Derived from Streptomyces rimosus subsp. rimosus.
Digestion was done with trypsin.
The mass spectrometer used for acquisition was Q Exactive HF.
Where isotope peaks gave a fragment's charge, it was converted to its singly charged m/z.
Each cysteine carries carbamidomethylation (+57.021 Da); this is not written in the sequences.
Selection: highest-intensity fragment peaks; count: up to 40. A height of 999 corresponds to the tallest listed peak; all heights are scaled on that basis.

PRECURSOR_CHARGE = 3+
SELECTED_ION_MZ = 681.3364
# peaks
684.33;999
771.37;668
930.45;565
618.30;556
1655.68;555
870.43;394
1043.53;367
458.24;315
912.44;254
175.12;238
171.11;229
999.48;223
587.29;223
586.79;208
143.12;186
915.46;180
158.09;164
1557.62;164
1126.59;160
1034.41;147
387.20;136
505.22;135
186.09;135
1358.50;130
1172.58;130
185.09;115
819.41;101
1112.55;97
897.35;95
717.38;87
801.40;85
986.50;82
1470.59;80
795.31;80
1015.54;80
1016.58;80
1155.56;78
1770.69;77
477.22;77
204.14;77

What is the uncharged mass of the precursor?
Take the m/z, subtract 1.00728, multiply what remains by 3, and you get 2040.987 Da.

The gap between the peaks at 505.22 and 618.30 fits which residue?
It works out to 113.08, which fits leucine or isoleucine (L/I) (residue mass 113.08).

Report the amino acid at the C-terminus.
The residue is arginine (R).

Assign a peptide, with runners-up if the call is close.
TEHHLPSQLEVSPEAPDR
Certainty: very high, 99%
Alternative assignments: none in contention

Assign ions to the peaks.
m/z 175.12: y1 +R
m/z 387.20: y3 +PD
m/z 458.24: y4 +A
m/z 587.29: y5 +E
m/z 684.33: y6 +P
m/z 771.37: y7 +S
m/z 870.43: y8 +V
m/z 999.48: y9 +E
m/z 1112.55: y10 +L
m/z 505.22: b4
m/z 618.30: b5 +L
m/z 930.45: b8 +PSQ
m/z 1043.53: b9 +L
m/z 1172.58: b10 +E
m/z 586.79: b10²⁺
m/z 158.09: y1-NH3
m/z 912.44: b8-H2O
m/z 1155.56: b10-NH3
m/z 477.22: a4
m/z 1015.54: a9
m/z 185.09: internal PS

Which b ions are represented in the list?
b4, b5, b8, b9 and b10.

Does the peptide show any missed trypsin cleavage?
Missed sites: 0.

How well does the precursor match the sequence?
Calculated m/z: 681.3361; error: +0.4 ppm.

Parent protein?
Fructose-1,6-bisphosphatase (glpX, A0ABY3YZG8), residues 2 to 19.